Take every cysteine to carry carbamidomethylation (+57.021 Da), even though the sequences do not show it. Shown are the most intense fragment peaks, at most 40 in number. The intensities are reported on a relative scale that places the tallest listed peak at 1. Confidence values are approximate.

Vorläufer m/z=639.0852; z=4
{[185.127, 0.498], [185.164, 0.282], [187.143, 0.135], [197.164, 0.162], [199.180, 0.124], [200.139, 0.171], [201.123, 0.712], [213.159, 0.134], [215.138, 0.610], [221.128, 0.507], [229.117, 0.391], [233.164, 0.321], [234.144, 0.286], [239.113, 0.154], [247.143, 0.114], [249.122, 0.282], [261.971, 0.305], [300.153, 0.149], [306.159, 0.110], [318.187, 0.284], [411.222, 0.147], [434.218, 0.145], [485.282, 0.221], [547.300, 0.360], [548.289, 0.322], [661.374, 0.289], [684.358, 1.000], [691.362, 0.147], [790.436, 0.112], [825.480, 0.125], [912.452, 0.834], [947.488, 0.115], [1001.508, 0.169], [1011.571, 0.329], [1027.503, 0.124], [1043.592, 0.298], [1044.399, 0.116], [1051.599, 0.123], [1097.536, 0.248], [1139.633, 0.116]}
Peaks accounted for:
306.159	y2+ +MR
434.218	y3+ +Q
547.300	y4+ +L
684.358	y5+ +H
912.452	y7+ +PM
1097.536	y9+ +AN
825.480	b9+
300.153	int DLA
Suggested sequence: KLDLAAAAAHTFFVANPMHLQMR
Assignment confidence: 90%
Mods: none
Elemental formula: C115H181N33O29S2
Explained intensity: 27%
Bonds covered: 7 of 22
Source protein: Prolyl 3-hydroxylase 3 (P3H3, Q8IVL6)
Location: 169-191
Taxon: Homo sapiens
Order taken from the database: K1-A9, H10-V14, A15-N16, P17-M18, M22-R23

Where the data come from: Sample organism: Homo sapiens. Conditions of this sample: method: SILAC spike-in standard, Q Exactive LC-MS/MS. Proteins were subjected to digestion with trypsin. Ion dissociation was performed by HCD.